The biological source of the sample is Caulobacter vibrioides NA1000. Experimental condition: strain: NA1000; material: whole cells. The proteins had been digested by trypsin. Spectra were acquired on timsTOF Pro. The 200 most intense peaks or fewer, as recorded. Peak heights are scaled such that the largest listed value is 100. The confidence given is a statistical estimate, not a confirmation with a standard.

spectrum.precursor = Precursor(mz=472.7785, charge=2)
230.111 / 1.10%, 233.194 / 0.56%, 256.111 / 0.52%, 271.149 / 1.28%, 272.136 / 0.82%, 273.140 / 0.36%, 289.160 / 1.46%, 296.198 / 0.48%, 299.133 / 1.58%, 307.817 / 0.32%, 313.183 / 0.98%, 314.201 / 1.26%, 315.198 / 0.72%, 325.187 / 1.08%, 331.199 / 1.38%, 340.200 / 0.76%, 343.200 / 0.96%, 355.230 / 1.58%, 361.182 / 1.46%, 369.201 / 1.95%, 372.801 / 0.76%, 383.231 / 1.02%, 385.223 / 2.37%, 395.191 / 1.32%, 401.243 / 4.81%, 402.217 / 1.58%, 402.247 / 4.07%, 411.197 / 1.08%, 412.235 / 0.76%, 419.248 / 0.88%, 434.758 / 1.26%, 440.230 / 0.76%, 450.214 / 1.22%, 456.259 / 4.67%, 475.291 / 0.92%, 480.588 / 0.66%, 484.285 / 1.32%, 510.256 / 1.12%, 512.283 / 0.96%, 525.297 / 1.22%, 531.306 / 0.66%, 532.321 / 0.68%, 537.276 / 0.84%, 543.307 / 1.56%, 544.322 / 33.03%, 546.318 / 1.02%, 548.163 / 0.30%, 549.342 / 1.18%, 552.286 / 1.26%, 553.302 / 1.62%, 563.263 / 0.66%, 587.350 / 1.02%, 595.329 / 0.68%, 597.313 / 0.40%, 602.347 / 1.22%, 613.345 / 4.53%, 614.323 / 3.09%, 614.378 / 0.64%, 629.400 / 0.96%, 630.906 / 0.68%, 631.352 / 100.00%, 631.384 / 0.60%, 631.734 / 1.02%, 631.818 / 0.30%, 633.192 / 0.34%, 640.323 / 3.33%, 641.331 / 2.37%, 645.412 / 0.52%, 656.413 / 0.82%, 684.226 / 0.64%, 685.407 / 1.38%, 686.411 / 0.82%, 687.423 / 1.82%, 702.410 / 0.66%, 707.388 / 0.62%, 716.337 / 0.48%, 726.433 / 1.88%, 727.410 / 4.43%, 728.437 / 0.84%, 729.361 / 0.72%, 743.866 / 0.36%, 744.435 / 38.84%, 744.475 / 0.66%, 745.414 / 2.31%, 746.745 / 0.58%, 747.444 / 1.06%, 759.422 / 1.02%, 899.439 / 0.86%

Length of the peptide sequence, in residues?
9 residues in total.

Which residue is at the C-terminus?
Arginine (R)

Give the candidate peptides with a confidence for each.
1. SLISAALNR [99%]

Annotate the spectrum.
289.160 -> y2; 544.322 -> y5; 631.352 -> y6; 744.435 -> y7; 314.201 -> b3; 401.243 -> b4; 543.307 -> b6; 271.149 -> y2-H2O; 272.136 -> y2-NH3; 385.223 -> y3-NH3; 456.259 -> y4-NH3; 613.345 -> y6-H2O; 614.323 -> y6-NH3; 726.433 -> y7-H2O; 727.410 -> y7-NH3; 296.198 -> b3-H2O; 383.231 -> b4-H2O; 525.297 -> b6-H2O; 230.111 -> internal SAA; 273.140 -> y2-NH3 isotope